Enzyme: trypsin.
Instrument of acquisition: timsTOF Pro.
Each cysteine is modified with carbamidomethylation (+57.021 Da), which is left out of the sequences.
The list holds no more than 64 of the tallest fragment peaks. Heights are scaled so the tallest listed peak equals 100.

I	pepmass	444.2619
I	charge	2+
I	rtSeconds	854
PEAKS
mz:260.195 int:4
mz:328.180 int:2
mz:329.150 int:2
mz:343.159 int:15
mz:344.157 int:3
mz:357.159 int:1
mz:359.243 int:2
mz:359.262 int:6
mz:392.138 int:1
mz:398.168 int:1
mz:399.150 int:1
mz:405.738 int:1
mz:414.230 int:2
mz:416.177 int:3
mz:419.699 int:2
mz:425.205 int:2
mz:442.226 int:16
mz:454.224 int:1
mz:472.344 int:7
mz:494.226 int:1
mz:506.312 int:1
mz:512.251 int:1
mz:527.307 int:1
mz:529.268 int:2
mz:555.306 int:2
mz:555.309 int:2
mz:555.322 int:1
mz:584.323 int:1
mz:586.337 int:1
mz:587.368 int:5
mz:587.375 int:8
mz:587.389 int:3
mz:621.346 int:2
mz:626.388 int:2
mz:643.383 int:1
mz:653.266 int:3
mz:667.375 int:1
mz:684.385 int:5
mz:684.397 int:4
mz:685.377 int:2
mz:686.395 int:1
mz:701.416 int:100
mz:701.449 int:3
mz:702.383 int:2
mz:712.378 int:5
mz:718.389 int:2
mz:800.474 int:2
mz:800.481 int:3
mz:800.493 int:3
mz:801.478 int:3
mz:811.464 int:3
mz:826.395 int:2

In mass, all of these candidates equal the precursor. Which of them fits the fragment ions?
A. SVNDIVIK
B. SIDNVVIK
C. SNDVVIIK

(A)
Tally of matched b and y ions: 8 for A, 4 for B and 4 for C.

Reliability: 99%
Explained peaks:
701.416 → y6
442.226 → internal VNDI
343.159 → internal NDI
587.375 → y5
472.344 → y4
359.262 → y3
684.397 → y6-NH3
260.195 → y2
800.493 → y7
416.177 → b4
529.268 → b5
398.168 → b4-H2O
399.150 → b4-NH3